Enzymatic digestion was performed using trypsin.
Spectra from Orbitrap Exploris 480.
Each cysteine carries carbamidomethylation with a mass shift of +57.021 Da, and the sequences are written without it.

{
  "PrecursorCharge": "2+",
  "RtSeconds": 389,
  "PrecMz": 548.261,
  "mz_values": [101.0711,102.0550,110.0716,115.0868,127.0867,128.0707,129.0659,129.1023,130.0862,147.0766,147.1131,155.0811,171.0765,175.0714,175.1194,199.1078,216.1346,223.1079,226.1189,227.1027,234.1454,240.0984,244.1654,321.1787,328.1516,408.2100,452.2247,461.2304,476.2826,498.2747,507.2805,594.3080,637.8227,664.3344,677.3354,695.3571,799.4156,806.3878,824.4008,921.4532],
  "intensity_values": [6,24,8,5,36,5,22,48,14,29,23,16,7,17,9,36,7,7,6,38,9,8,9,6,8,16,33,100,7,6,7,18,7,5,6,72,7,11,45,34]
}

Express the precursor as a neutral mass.
That works out to 1094.507 Da: (m/z − 1.00728) × 2.

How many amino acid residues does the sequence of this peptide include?
The peptide has 11 residues.

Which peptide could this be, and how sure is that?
{"SSPETSVSSSK": "99%"}

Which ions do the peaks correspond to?
y9++ at 461.2304, y7 at 695.3571, y1-H2O at 129.1023, y8 at 824.4008, internal PE at 227.1027, internal PE-CO at 199.1078, y9 at 921.4532, y9-H2O++ at 452.2247, a2 at 147.0766, immonium E at 102.0550, y1 at 147.1131, y6 at 594.3080, b2 at 175.0714, y4 at 408.2100, y1-NH3 at 130.0862, y8-H2O at 806.3878, y2 at 234.1454, internal PET at 328.1516, y2-H2O at 216.1346, y5 at 507.2805, y3 at 321.1787

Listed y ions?
y1, y2, y3, y4, y5, y6, y7, y8 and y9.

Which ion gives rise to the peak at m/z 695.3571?
The ion at m/z 695.3571 is y7, corresponding to the last 7 residues (TSVSSSK), charge 1+.

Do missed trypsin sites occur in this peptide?
No site was missed.